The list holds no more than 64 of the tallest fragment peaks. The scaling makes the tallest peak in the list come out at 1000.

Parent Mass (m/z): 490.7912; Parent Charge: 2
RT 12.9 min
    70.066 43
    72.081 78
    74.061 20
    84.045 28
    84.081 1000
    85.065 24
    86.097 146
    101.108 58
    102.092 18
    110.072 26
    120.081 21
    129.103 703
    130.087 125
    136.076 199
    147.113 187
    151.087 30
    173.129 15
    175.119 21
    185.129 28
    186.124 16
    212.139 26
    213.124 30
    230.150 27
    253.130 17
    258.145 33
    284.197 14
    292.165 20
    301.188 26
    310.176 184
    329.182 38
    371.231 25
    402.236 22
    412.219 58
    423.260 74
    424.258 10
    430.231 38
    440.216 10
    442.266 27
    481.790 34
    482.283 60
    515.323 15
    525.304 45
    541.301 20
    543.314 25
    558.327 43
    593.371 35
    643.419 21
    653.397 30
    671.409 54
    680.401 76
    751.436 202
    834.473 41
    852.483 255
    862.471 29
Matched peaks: 147.113 (y1 +K), 310.176 (y2 +Y), 423.260 (y3 +L), 593.371 (y5 +GL), 680.401 (y6 +S), 751.436 (y7 +A), 852.483 (y8 +T), 230.150 (b2 +KT), 301.188 (b3 +A), 558.327 (b6 +SGL), 671.409 (b7 +L), 834.473 (b8 +Y), 129.103 (y1-H2O), 130.087 (y1-NH3), 292.165 (y2-H2O), 212.139 (b2-H2O), 213.124 (b2-NH3), 541.301 (b6-NH3), 653.397 (b7-H2O), 101.108 (a1), 643.419 (a7), 481.790 (parent-H2O++), 482.283 (parent-NH3++), 258.145 (int. SGL), 284.197 (int. GLL), 329.182 (int. ASGL), 371.231 (int. SGLL), 74.061 (T immonium), 84.081 (K-NH3 immonium), 86.097 (L/I immonium), 136.076 (Y immonium)
Peptide matches: {"KTASGLLYK": "99%"}
Modified residues: none
Intensity explained: 86%
Bonds covered: 7 of 8
Order not shown by the fragments: G5-L6

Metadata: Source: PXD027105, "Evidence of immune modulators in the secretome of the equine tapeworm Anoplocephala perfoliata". enzyme=trypsin. Recorded on Q Exactive HF.